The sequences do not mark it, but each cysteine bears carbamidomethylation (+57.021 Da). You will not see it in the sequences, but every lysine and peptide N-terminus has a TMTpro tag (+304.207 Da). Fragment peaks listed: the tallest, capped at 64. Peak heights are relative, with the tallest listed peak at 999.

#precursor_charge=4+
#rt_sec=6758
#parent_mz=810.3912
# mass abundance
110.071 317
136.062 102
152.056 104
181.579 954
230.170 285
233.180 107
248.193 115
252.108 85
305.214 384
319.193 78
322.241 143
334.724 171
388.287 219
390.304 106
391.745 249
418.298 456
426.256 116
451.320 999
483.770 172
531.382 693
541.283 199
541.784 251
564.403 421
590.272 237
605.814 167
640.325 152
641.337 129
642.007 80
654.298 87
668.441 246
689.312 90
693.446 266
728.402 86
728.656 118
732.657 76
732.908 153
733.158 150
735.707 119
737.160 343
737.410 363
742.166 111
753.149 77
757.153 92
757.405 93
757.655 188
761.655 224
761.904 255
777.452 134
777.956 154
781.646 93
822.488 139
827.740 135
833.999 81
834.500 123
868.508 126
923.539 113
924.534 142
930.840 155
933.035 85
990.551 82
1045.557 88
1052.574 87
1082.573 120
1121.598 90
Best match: LLHNS(+79.97)DDQS(+79.97)LKS(+79.97)ETEELK
Probability: 98%
Modifications: phosphorylation on S5, phosphorylation on S9 and phosphorylation on S12; Elemental formula: C111[13C]21H222N27[15N]6O53P3; Matched intensity: 51%; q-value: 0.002; Precursor neutral mass: 3237.536 Da
Peak assignments:
| m/z | ion |
|---|---|
| 110.071 | imm. H |
| 252.108 | internal HN |
| 305.214 | intact tag |
| 334.724 | b3²⁺ |
| 390.304 | a1 |
| 391.745 | b4²⁺ |
| 418.298 | b1 |
| 426.256 | b5-H3PO4²⁺ |
| 451.320 | y1 |
| 483.770 | b6-H3PO4²⁺ |
| 531.382 | b2 |
| 541.283 | b7-H3PO4²⁺ |
| 541.784 | b7-H3PO4²⁺ isotope |
| 564.403 | y2 |
| 590.272 | b7²⁺ |
| 654.298 | b8²⁺ |
| 668.441 | b3 |
| 693.446 | y3 |
| 777.452 | y8-H3PO4²⁺ |
| 777.956 | y8-H3PO4²⁺ isotope |
| 822.488 | y4 |
| 833.999 | y9-H3PO4²⁺ |
| 834.500 | y9-H3PO4²⁺ isotope |
| 923.539 | y5 |
| 1052.574 | y6 |
| 1121.598 | y7-H3PO4 |

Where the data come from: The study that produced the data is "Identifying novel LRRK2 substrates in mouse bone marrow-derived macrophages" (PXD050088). The sample was taken from Mus musculus. The sample: material: bone marrow-derived macrophages. Peptides were produced with trypsin as the protease. Spectra were acquired by HCD fragmentation; the instrument was Orbitrap Eclipse.